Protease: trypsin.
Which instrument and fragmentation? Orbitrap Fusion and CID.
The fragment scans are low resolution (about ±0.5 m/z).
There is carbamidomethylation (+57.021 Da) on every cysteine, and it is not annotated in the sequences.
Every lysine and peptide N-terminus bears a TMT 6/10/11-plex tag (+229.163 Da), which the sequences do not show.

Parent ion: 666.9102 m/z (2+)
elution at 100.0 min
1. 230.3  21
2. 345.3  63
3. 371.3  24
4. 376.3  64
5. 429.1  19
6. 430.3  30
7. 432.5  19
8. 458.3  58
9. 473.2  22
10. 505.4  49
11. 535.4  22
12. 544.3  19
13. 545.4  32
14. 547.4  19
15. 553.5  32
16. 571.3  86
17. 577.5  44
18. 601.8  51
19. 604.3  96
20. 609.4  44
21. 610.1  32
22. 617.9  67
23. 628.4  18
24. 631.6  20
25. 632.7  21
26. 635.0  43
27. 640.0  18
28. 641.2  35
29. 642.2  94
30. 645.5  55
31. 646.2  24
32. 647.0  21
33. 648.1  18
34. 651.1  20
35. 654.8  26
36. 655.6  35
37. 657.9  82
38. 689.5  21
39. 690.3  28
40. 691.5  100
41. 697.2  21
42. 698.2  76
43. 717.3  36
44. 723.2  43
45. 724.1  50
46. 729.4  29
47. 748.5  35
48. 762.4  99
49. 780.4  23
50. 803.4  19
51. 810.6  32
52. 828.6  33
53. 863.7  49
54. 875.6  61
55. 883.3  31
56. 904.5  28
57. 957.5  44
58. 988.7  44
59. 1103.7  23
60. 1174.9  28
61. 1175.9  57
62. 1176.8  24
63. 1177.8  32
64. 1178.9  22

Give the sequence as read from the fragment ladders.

Converting the precursor at m/z 666.9102 (2+) to neutral mass gives 1331.806 Da.

y series, reading in from the C-terminus, initial value water plus a proton (19.018):
y1 376.3: +357.3 = K(+229.16)
y2 505.4: +129.1 = E
y3 604.3: +98.9 = V
y4 691.5: +87.2 = S
y5 762.4: +70.9 = A
y6 875.6: +113.2 = L/I
y7 988.7: +113.1 = L/I
Delta (MH+ - last y): 344.1 = D with the terminal +229.16

Start at 1.007 (a proton) and follow the b series from the N-terminus:
b1 345.3: +344.3 = D with the terminal +229.16
b2 458.3: +113.0 = L/I
b3 571.3: +113.0 = L/I
b5 729.4: +158.1 = possibly A + S, or G + T
b6 828.6: +99.2 = V
b7 957.5: +128.9 = E
Step from the last b ion to MH+ less water: 357.3 = K(+229.16)

matched_peptide = DILASVEK; calculated_mass = 1331.807 Da. These steps cannot tell L from I.

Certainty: near certain
Peak annotations:
345.3: b1
376.3: y1
430.3: a2
458.3: b2
505.4: y2
571.3: b3
604.3: y3
657.9: precursor-H2O++
691.5: y4
729.4: b5
762.4: y5
828.6: b6
875.6: y6
957.5: b7
988.7: y7